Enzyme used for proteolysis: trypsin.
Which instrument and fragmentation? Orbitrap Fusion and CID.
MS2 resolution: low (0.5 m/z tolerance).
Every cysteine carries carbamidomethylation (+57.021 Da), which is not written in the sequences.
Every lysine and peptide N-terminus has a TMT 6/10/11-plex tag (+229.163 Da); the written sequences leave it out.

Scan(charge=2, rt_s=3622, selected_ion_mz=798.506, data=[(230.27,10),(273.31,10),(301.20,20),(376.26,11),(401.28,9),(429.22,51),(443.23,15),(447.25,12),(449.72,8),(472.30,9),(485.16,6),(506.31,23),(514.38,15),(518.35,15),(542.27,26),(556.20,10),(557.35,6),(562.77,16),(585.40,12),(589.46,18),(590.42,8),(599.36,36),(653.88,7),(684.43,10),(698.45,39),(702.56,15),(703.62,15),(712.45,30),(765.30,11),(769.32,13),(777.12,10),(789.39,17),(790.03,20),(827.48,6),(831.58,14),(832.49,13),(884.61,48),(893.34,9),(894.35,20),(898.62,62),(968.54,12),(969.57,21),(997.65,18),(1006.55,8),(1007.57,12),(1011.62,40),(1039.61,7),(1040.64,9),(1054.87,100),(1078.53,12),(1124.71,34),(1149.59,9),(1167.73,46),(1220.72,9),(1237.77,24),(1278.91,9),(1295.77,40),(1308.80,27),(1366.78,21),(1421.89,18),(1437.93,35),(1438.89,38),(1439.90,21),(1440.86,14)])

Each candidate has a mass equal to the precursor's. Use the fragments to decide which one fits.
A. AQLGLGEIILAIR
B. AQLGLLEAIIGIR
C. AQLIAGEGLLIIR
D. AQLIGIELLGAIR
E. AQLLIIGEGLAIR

Choice A (AQLGLGEIILAIR). b and y ion matches: 22 for A, 13 for B, 12 for C, 12 for D and 11 for E.

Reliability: 99%
Ions assigned:
m/z 1054.87: y10
m/z 898.62: b7
m/z 429.22: b2
m/z 884.61: y8
m/z 1167.73: y11
m/z 1011.62: b8
m/z 1295.77: y12
m/z 698.45: y6
m/z 599.36: b4
m/z 1124.71: b9
m/z 712.45: b5
m/z 1308.80: b11
m/z 542.27: b3
m/z 1237.77: b10
m/z 301.20: b1
m/z 997.65: y9
m/z 1421.89: b12
m/z 789.39: p-H2O²⁺
m/z 443.23: y8²⁺
m/z 514.38: a3
m/z 585.40: y5
m/z 684.43: a5
m/z 273.31: a1
m/z 401.28: a2
m/z 472.30: y4
m/z 1220.72: b10-NH3
m/z 827.48: y7